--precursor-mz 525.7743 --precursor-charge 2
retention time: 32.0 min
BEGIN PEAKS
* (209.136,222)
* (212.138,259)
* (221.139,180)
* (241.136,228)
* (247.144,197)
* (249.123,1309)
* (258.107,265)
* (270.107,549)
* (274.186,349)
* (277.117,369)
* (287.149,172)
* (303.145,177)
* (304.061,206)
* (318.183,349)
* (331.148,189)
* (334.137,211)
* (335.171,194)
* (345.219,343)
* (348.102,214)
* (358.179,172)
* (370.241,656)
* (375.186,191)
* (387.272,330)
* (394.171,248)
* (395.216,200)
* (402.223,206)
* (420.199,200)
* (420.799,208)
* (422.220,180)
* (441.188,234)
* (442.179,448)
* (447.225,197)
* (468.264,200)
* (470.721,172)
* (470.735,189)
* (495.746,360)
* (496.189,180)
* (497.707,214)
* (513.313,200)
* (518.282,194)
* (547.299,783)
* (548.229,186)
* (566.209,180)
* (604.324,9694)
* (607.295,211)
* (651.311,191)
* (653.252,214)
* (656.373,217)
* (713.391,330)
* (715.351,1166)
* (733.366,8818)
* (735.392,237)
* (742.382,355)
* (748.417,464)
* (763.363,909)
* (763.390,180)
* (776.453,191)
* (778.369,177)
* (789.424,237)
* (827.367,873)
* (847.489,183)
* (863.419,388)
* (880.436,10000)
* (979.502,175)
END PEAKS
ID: AVFEGC(+57.02)LVR
Probability correct: 0.99
Modified residues: carbamidomethylation on C6; Elemental formula: C46H75N13O13S; Calculated mass: 1049.5328 Da; Precursor mass error: +1.2 ppm; Explained intensity: 74%; Backbone bonds with an ion: 7 of 8; Protein: histidine kinase (CCNA_01814, A0A0H3C7H1); Organism: Caulobacter vibrioides
Assigned peaks:
  247.144 int(VF)
  249.123 int(FE-CO)
  274.186 y2
  277.117 int(FE)
  318.183 b3
  334.137 int(FEG)
  358.179 y6-H2O++
  370.241 y3-NH3
  387.272 y3
  447.225 b4
  547.299 y4
  604.324 y5
  715.351 y6-H2O
  733.366 y6
  863.419 y7-NH3
  880.436 y7
  979.502 y8

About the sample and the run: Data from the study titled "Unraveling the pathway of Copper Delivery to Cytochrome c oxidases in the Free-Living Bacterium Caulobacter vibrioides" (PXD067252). In terms of species, the sample is from Caulobacter vibrioides NA1000. Conditions of this sample: strain: NA1000; material: whole cells. The enzyme used for digestion was trypsin. The instrument used was timsTOF Pro.